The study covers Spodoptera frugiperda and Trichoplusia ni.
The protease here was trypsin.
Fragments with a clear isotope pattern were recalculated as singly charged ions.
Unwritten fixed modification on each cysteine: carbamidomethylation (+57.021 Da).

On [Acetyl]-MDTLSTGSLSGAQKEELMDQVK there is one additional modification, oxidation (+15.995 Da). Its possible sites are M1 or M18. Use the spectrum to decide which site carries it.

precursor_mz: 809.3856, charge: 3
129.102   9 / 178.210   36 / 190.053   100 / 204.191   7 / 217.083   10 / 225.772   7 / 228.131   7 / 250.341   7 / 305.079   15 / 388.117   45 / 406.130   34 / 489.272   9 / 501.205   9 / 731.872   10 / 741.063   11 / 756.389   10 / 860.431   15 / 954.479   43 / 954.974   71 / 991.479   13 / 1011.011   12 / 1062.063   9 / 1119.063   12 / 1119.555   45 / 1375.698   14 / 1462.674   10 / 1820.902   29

The assignment to M1 agrees with b1 at 190.053, y18^2+ at 954.479 and y9 at 1119.555, while the assignment to M18 does not. The modification sits at M1, so the peptide is [Acetyl]-M[Oxidation]DTLSTGSLSGAQKEELMDQVK.

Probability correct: 99%
Peak annotations:
129.10,y1-H2O
190.05,b1
217.08,internal-DT
305.08,b2
388.12,b3-H2O
406.13,b3
489.27,y4
501.21,b4-H2O
731.87,y13^2+
860.43,y16^2+
954.48,y18^2+
954.97,y18^2+ iso1
991.48,y8
1011.01,y19^2+
1119.06,y21^2+
1119.56,y9
1375.70,y12
1820.90,y17